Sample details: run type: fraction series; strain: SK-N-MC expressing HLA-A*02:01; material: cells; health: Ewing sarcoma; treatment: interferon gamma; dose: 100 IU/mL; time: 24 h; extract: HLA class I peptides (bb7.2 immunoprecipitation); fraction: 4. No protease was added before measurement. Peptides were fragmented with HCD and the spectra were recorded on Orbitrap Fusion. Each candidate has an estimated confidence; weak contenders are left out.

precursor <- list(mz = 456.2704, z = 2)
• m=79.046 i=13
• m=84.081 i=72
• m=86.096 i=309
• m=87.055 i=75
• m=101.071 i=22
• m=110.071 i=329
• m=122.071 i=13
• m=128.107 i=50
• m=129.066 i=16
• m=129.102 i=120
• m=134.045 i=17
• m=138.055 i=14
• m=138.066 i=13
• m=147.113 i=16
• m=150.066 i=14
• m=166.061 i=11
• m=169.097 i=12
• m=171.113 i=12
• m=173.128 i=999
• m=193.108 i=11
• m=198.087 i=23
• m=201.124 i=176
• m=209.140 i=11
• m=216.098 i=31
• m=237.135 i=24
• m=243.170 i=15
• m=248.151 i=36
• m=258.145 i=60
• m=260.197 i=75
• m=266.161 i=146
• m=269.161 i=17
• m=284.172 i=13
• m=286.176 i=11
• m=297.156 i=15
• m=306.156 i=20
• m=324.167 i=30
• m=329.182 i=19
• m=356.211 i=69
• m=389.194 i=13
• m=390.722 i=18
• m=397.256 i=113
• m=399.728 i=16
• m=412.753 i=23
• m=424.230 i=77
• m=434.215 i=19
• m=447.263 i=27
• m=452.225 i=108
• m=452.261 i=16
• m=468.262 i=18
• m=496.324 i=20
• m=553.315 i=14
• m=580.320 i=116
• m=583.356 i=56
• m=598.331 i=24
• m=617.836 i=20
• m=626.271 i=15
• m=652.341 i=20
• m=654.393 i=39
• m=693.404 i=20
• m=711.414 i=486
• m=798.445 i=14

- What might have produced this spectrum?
  SLGASVHKI - confident, 99%

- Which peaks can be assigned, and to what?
  imm(K-NH3) (84.081), imm(L/I) (86.096), internal-GA-CO (101.071), imm(H) (110.071), internal-GA (129.066), internal-LG (171.113), a(2) (173.128), internal-GAS-H2O (198.087), b(2) (201.124), internal-VH-CO (209.140), internal-GAS (216.098), internal-VH (237.135), y(2)-NH3 (243.170), b(3) (258.145), y(2) (260.197), internal-HK (266.161), internal-SVH-H2O (306.156), internal-SVH (324.167), b(4) (329.182), y(7)²⁺ (356.211), b(8)²⁺ (390.722), y(3) (397.256), y(8)²⁺ (412.753), p-H2O²⁺ (447.263), internal-SVHK (452.261), y(4) (496.324), y(5) (583.356), b(7) (652.341), y(6) (654.393), y(7)-H2O (693.404), y(7) (711.414)

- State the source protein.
  Adenylosuccinate lyase (ADSL, P30566), residues 257 to 265.

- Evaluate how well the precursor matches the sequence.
  Theoretical m/z = 456.2691, thus error = +2.9 ppm.